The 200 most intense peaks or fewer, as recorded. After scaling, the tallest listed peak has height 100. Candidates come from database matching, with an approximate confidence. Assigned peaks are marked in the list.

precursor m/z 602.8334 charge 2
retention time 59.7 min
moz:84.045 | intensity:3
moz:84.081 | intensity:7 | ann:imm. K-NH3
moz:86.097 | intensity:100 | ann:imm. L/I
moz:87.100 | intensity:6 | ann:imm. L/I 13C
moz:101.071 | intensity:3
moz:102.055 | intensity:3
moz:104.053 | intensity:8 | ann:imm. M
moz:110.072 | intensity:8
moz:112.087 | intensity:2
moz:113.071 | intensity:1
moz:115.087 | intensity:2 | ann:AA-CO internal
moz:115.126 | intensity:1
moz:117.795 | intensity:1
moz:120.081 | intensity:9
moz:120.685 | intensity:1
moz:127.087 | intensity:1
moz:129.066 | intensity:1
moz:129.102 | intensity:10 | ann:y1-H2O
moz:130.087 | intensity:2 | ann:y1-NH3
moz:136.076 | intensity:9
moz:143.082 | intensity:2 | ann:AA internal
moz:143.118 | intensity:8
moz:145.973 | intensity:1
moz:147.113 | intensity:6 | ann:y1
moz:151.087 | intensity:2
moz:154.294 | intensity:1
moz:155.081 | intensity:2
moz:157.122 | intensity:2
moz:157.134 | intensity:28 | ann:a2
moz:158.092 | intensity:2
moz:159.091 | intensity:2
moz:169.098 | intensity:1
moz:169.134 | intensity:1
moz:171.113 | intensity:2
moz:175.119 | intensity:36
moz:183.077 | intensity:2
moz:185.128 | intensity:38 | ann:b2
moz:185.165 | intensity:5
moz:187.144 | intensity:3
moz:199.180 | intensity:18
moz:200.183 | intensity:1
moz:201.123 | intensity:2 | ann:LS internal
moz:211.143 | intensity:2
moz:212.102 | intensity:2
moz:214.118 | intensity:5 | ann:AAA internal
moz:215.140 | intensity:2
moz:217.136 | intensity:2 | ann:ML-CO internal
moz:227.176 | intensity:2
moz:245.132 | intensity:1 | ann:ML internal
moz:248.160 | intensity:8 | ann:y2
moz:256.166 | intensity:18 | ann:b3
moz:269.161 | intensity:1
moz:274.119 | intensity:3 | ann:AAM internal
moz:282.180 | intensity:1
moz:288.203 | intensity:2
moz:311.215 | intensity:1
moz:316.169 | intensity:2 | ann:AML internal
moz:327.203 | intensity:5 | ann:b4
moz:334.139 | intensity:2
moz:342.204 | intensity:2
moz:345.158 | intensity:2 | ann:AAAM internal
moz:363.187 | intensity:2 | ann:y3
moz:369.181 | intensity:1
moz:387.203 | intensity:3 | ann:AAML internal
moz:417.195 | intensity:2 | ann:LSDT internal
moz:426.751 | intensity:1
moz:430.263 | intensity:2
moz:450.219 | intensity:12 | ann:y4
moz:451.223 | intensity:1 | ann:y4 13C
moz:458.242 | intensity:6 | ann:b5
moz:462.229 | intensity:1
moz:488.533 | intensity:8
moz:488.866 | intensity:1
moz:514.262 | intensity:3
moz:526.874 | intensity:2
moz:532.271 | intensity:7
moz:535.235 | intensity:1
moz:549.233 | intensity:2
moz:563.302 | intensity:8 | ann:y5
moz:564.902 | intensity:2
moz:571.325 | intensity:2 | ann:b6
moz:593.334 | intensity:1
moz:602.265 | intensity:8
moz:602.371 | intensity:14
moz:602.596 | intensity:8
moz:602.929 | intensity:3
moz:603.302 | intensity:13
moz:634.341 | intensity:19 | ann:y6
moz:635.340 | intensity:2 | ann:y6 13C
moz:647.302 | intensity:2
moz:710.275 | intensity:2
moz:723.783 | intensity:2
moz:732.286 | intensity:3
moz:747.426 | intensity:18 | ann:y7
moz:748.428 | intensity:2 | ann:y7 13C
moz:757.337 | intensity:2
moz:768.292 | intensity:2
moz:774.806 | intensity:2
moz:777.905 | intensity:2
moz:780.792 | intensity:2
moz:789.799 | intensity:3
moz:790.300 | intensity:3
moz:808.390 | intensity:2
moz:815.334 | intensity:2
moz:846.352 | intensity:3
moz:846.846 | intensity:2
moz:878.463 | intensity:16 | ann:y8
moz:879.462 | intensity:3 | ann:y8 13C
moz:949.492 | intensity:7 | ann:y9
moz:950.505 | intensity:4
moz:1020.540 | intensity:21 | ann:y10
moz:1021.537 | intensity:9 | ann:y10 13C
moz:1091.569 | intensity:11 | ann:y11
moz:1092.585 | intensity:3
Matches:
- LAAAMLALSDTK: near certain, 99%
Modifications: none; Explained intensity: 60%; Protein: Phospholipid/glycerol acyltransferase (Pden_2936, A1B676); Taxon: Paracoccus denitrificans

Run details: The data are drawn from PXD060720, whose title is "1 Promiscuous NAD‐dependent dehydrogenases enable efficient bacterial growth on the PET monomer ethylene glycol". Origin (species): Paracoccus denitrificans SD1. The digesting enzyme was trypsin. Instrument = Orbitrap Exploris 480; fragmentation = HCD.